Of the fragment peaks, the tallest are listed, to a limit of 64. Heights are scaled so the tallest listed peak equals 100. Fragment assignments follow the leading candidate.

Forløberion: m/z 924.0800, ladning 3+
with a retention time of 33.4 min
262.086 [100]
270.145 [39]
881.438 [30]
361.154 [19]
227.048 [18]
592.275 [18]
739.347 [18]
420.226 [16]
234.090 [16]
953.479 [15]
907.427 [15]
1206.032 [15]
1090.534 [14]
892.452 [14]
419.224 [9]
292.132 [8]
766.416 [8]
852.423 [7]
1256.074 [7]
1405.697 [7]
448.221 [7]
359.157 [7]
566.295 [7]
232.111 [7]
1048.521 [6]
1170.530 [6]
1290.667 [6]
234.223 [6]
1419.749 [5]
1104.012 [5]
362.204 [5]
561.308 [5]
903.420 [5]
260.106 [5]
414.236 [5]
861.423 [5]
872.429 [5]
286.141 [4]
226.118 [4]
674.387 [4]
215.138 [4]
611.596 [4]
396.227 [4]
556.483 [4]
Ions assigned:
215.138 → TL internal
232.111 → C(+57.02)V-CO internal
234.090 → a2
260.106 → C(+57.02)V internal
262.086 → b2
286.141 → VAD internal
292.132 → y2
361.154 → b3
414.236 → GDKL internal
420.226 → y3
448.221 → FGDK internal
592.275 → y5
739.347 → y6
852.423 → y7
953.479 → y8
1090.534 → y9
1290.667 → y11
Putative peptide: TC(+57.02)VADESAENC(+57.02)DKSLHTLFGDKLC(+57.02)
Confidence: 90%
PTMs: carbamidomethylation on C2, carbamidomethylation on C11 and carbamidomethylation on C24
Chemical formula: C113H180N32O43S3
Error: +5.0 ppm
Matched intensity: 52%
Source protein: Albumin (ALB, P02768)
Species: Homo sapiens

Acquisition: Material from Homo sapiens was analysed. The experiment used HCD for fragmentation.